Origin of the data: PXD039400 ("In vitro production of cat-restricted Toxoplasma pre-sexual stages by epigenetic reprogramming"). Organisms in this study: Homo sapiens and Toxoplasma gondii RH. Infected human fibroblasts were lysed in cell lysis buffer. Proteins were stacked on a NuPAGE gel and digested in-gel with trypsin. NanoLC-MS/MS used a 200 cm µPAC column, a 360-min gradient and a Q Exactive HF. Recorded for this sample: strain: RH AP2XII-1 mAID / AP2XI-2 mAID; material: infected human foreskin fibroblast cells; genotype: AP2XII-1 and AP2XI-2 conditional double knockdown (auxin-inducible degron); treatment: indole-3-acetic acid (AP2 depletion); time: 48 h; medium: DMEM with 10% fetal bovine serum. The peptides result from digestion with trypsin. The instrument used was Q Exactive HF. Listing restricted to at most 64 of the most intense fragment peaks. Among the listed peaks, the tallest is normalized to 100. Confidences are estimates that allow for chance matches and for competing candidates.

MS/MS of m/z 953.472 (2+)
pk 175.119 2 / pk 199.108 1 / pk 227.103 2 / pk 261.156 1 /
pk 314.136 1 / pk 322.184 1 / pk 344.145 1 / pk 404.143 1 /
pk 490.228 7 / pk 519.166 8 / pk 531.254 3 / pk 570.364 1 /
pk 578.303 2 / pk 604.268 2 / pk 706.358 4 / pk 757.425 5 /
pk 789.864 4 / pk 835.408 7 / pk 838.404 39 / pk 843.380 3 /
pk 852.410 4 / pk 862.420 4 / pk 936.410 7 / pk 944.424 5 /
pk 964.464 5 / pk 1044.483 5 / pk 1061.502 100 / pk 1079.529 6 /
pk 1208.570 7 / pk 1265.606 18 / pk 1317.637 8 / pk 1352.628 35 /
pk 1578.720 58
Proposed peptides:
  LTIPESGFPEEQQQFR | confident, 99%
Elemental formula: C85H128N22O28; Calculated mass: 1904.9268 Da; Share of listed intensity explained: 70%; Bond coverage: 10 of 15; Residues whose order the peaks leave open: L1-I3, P4-E5, P9-E10
Explained peaks: 1061.502 [y8], 1578.720 [y13], 1352.628 [y11], 1265.606 [y10], 835.408 [y6], 1208.570 [y9], 1044.483 [y8-NH3], 706.358 [y5], 789.864 [y13²⁺], 531.254 [y8²⁺], 578.303 [y4], 227.103 [internal PE], 175.119 [y1], 314.136 [internal PES], 322.184 [y2], 199.108 [internal PE-CO]